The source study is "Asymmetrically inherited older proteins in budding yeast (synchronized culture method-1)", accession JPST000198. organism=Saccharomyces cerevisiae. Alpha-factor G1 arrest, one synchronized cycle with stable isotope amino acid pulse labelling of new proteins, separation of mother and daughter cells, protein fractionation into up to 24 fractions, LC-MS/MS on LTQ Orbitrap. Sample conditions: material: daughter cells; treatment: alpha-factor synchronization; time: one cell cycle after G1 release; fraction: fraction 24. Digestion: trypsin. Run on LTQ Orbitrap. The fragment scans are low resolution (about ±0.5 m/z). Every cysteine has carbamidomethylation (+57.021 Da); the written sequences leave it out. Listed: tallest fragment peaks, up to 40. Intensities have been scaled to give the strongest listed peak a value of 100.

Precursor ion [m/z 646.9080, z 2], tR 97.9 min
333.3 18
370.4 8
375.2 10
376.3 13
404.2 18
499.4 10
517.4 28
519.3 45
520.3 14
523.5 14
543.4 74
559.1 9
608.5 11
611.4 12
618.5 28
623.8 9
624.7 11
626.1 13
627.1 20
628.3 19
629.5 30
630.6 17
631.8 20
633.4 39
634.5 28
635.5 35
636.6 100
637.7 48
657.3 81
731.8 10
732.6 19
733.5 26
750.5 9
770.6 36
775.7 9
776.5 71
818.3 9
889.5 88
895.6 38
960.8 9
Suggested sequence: VIFYLAAIVRK
Certainty: low
Observed mass: 1291.801 Da
Ion assignments: 523.5 [b(4)] | 618.5 [b(5)-H2O] | 636.6 [b(5)] | 637.7 [b(5) isotope] | 657.3 [y(6)] | 770.6 [y(7)]